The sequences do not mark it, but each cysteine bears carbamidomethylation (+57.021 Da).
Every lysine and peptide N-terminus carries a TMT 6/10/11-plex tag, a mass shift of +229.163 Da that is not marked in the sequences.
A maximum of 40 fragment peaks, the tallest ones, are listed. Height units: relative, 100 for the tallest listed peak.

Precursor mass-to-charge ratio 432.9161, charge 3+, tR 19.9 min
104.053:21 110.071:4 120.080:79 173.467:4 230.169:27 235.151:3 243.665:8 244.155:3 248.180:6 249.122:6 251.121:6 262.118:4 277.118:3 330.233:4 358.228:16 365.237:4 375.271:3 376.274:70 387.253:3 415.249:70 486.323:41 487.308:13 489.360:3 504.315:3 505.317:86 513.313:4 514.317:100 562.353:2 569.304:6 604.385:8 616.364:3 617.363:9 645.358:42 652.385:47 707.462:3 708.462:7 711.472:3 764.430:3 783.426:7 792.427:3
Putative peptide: QGVMFEK (confidence 0.99)
PTMs: only the fixed ones
Chemical formula: C53[13C]8H99N11[15N]2O15S
Calculated monoisotopic mass: 1295.7313 Da
Bonds covered: 6 of 6
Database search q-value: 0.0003
Measured neutral mass: 1295.726 Da
Stretches of unproven order: none
Assignments:
104.053  imm M
120.080  imm F
230.169  intact tag
244.155  y2-H2O(2+)
249.122  int(FE-CO)
277.118  int(FE)
330.233  a1
358.228  b1
376.274  y1
387.253  a2
415.249  b2
486.323  a3
487.308  y2-H2O
505.317  y2
514.317  b3
617.363  a4
645.358  b4
652.385  y3
764.430  a5
783.426  y4
792.427  b5

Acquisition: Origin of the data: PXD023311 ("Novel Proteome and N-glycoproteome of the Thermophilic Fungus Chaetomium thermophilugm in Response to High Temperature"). Origin (species): Thermochaetoides thermophila. The sample: strain: CGMCC 3.17990; material: mycelium; medium: CCM medium; time: 3 days growth; temperature: 30, 50 and 55 °C mixed in one TMT set; fraction: 8. The proteins were cleaved with trypsin. Fragmentation: HCD; instrument: Q Exactive Plus.